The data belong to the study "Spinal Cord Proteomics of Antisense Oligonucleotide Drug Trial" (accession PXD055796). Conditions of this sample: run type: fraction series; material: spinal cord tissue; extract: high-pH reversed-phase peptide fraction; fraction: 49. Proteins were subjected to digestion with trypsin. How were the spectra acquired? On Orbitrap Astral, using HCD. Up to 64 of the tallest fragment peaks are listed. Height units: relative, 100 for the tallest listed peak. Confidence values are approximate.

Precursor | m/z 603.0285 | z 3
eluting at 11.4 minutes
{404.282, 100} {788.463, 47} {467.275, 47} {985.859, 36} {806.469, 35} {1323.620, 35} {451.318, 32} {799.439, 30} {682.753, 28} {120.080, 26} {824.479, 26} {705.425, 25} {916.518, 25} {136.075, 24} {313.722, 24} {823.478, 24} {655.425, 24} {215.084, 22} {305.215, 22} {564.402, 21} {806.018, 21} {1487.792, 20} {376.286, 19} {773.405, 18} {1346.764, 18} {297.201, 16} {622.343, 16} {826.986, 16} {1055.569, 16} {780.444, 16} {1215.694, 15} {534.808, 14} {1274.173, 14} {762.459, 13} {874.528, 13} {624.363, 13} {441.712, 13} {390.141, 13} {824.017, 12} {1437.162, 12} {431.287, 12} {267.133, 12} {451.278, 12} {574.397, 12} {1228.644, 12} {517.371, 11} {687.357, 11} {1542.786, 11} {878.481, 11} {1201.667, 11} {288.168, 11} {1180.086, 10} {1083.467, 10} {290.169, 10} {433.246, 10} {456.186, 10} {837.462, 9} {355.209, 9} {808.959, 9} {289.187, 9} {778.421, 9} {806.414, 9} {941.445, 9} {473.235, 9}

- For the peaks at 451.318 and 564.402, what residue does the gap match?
  The observed gap, 113.084, agrees with the residue mass of leucine or isoleucine (L/I), 113.084.

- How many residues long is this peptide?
  Peptide length = 9 residues.

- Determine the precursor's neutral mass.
  1806.064 Da [(m/z − 1.00728) × 3].

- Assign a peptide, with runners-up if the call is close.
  {"[+304.2071]-RPLFDYFLK[+304.2071]": "probable"}

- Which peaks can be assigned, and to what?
  467.275 (b5++), 451.318 (y1), 120.080 (F immonium), 916.518 (b5-NH3), 136.075 (Y immonium), 305.215 (cleaved tag), 564.402 (y2), 1346.764 (y8), 622.343 (b7++), 874.528 (y4)